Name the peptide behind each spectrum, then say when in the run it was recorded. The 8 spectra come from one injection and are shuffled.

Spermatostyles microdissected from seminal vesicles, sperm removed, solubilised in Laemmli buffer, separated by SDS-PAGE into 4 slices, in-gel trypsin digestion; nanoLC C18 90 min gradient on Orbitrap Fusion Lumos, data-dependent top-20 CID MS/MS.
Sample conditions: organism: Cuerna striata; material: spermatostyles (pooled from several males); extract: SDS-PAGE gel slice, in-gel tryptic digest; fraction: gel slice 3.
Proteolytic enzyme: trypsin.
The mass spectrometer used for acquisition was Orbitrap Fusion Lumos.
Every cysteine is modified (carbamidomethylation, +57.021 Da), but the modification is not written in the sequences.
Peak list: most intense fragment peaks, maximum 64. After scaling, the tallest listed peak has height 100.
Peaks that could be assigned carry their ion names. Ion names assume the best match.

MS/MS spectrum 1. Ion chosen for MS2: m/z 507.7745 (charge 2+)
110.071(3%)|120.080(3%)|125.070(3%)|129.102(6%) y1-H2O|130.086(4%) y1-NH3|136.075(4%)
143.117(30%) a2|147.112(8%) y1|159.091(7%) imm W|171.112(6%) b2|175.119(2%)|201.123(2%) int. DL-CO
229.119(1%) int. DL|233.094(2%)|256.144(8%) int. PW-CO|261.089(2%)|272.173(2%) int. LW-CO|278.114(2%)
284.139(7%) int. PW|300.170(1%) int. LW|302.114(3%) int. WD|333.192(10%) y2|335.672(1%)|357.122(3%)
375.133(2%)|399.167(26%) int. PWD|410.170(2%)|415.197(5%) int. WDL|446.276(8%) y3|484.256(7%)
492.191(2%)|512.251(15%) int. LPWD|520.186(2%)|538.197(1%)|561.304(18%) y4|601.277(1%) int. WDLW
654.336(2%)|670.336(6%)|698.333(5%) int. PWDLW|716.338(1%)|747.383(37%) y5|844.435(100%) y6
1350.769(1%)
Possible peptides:
- GLPWDLWK	99%
Retention time: 101.0 min

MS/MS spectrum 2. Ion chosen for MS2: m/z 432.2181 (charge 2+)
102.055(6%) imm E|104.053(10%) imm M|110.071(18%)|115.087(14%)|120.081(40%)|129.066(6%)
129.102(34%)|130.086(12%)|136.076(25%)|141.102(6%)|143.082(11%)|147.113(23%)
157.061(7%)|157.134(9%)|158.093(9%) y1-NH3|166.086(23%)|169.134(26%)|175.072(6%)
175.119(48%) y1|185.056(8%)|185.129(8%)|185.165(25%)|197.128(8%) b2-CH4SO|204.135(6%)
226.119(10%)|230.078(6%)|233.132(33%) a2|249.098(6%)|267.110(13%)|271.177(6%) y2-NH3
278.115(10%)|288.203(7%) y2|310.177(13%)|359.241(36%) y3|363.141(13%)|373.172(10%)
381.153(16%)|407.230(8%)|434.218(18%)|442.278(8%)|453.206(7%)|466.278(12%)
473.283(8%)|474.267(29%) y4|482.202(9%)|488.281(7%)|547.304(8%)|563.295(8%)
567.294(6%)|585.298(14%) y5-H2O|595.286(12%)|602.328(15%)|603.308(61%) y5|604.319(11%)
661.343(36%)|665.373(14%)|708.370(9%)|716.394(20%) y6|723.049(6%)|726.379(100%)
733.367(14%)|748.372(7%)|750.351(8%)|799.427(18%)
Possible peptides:
- M(ox)LEDAIR	99%
Retention time: 43.2 min

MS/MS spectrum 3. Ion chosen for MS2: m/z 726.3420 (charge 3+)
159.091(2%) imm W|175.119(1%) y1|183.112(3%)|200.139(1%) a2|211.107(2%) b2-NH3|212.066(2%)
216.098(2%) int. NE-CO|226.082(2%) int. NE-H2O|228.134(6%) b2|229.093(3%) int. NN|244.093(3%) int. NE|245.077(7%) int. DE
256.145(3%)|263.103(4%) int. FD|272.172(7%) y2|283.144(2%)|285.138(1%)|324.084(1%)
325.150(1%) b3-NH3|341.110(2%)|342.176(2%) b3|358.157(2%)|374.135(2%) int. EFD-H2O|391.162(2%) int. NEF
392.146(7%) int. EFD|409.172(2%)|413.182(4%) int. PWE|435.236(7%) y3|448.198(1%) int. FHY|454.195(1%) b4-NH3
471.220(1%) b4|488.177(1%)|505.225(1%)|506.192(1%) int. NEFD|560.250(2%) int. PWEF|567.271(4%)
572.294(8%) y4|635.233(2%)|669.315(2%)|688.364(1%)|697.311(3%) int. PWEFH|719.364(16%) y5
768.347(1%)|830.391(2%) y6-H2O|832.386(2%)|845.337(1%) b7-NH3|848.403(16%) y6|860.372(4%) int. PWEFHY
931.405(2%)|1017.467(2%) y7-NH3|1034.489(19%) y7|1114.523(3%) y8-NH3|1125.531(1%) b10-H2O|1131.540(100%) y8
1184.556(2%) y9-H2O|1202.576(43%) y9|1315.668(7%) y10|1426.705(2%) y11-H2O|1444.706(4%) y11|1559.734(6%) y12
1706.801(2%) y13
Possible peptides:
- INNEFDEIAPWEFHYPR	99%
Retention time: 94.6 min

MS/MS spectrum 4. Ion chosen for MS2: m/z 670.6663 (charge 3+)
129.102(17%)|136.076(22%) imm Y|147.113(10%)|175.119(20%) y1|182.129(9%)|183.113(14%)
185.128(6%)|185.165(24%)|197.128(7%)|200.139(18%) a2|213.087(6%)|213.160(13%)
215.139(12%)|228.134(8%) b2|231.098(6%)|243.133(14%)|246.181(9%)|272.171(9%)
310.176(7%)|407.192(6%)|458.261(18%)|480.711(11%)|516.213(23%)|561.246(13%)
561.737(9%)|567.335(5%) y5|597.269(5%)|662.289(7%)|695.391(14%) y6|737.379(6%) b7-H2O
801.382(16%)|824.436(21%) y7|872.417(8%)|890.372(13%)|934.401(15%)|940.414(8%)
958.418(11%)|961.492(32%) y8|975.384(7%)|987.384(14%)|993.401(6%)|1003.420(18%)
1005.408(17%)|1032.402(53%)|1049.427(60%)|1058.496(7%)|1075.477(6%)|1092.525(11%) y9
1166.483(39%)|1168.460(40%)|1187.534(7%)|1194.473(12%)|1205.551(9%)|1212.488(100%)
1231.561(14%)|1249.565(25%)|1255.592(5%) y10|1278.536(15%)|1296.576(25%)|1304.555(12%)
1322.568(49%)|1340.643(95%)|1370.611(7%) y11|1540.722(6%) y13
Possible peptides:
- QVLEAVDYMHEQGVVHR	99%
Retention time: 63.7 min

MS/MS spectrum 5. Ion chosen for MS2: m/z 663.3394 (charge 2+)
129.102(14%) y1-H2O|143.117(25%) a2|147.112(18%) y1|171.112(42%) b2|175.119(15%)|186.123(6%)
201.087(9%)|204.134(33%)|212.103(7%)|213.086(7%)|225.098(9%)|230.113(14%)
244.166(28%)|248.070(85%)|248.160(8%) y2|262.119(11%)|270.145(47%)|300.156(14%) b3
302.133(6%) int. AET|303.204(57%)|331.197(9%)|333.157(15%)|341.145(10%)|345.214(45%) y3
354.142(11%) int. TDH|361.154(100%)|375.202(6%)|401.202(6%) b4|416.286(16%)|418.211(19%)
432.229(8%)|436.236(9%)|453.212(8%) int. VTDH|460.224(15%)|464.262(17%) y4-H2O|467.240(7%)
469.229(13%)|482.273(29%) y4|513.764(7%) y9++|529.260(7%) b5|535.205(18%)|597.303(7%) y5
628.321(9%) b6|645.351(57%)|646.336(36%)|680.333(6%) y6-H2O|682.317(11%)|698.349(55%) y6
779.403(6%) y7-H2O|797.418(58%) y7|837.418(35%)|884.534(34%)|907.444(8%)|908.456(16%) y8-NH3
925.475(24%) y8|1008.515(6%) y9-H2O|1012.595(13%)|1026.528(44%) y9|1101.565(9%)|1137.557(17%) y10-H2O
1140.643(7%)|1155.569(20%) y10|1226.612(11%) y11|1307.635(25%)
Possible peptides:
- VAETQVTDHPTK	99%
Retention time: 27.3 min

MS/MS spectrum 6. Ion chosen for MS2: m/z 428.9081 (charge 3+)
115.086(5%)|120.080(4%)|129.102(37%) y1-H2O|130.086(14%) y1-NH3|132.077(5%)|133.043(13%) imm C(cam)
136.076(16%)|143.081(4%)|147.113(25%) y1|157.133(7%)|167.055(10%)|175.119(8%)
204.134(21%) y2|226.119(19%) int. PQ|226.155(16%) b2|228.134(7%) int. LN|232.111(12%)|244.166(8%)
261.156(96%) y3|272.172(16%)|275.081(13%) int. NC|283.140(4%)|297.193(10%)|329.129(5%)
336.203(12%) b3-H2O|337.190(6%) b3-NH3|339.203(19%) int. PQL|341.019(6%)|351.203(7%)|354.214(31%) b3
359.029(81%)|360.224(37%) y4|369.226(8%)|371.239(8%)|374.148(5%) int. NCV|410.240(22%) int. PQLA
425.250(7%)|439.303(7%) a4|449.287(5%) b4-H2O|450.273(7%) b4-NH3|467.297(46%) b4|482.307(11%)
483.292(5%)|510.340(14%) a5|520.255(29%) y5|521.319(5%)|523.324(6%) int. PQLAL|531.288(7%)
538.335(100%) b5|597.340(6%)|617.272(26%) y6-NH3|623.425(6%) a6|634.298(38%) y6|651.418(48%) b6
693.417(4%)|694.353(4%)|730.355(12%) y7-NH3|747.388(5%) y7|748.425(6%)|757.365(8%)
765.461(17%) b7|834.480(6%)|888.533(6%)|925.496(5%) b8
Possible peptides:
- KPQLALNCVGGK	99%
Retention time: 44.4 min

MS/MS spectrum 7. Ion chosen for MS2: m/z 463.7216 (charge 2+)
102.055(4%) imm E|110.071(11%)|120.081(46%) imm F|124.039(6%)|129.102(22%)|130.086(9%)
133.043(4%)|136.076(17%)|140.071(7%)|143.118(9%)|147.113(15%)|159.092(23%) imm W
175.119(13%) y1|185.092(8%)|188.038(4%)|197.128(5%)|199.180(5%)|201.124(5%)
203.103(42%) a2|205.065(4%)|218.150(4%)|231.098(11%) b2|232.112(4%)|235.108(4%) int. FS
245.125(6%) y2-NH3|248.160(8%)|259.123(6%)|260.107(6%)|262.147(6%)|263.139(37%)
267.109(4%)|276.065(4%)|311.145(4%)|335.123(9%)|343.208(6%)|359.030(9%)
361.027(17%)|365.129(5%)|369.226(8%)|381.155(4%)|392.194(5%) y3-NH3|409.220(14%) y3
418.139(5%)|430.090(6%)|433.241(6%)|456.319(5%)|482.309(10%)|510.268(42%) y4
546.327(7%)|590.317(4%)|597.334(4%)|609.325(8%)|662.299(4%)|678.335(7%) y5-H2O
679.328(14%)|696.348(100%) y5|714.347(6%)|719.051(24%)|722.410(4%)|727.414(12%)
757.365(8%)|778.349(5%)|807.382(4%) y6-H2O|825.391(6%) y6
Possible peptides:
- TEWTFSR	99%
Retention time: 59.0 min

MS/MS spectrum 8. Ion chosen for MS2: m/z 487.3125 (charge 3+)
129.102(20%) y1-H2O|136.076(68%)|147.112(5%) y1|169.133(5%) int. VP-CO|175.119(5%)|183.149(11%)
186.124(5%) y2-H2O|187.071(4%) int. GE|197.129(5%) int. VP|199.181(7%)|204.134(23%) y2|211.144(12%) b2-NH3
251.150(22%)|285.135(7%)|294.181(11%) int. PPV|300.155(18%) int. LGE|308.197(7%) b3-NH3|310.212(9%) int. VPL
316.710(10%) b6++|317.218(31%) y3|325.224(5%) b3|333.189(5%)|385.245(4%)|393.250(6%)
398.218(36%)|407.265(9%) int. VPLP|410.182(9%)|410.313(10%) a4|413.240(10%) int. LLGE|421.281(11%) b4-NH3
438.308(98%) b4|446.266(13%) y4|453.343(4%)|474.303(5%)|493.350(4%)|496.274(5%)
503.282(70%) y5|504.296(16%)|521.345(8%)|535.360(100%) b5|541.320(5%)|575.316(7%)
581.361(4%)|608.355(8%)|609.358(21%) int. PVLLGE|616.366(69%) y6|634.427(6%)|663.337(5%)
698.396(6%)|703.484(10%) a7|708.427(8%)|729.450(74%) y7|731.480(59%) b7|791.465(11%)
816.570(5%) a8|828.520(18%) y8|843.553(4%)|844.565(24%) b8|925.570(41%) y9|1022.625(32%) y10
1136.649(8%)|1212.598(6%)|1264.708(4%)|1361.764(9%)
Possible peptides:
- KVPLPPVLLGELGK	99%
Retention time: 89.3 min